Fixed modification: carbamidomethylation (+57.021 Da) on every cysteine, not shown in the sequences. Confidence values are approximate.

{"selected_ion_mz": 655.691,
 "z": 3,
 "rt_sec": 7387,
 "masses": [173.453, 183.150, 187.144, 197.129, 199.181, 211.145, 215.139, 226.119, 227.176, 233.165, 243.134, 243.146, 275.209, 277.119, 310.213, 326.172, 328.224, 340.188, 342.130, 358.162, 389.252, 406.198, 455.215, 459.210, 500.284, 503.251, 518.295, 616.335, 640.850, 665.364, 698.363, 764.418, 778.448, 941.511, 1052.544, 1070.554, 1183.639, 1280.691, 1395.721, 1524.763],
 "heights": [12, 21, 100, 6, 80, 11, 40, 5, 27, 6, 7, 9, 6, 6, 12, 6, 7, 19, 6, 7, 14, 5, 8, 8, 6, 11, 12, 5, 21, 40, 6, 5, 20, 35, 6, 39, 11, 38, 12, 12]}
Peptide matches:
- ILTIEDPIEYIFENKK (confidence 0.99)
Molecular formula: C92H145N19O28; Monoisotopic mass: 1964.0506 Da; Share of listed intensity explained: 97%; Bond coverage: 13 of 15; Protein match: Twitching motility protein (pilT, D5RF97); Location: 145-160; Residues whose order the peaks leave open: none
Assignments: {"int PI-CO": 183.150, "int LT-CO": 187.144, "int LT-H2O": 197.129, "a2+": 199.181, "int PI": 211.145, "int LT": 215.139, "b2+": 227.176, "int IE": 243.134, "int NK": 243.146, "y2+": 275.209, "int FE": 277.119, "b3-H2O+": 310.213, "int DPI": 326.172, "b3+": 328.224, "int PIE": 340.188, "int EDP": 342.130, "int IED": 358.162, "y3+": 389.252, "int IEY": 406.198, "int IEDP": 455.215, "int TIED": 459.210, "y4-H2O+": 500.284, "int PIEY": 503.251, "y4+": 518.295, "int PIEYI": 616.335, "y10++": 640.850, "y5+": 665.364, "y11++": 698.363, "b7-H2O+": 764.418, "y6+": 778.448, "y7+": 941.511, "y8-H2O+": 1052.544, "y8+": 1070.554, "y9+": 1183.639, "y10+": 1280.691, "y11+": 1395.721, "y12+": 1524.763}

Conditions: Source species: Fusobacterium nucleatum subsp. nucleatum ATCC 23726. Conditions of this sample: strain: ATCC 23726; material: cells; genome: NZ_CP028109.1. The proteins had been digested by trypsin. The fragmentation method was HCD, and the measurements were made on Orbitrap Fusion.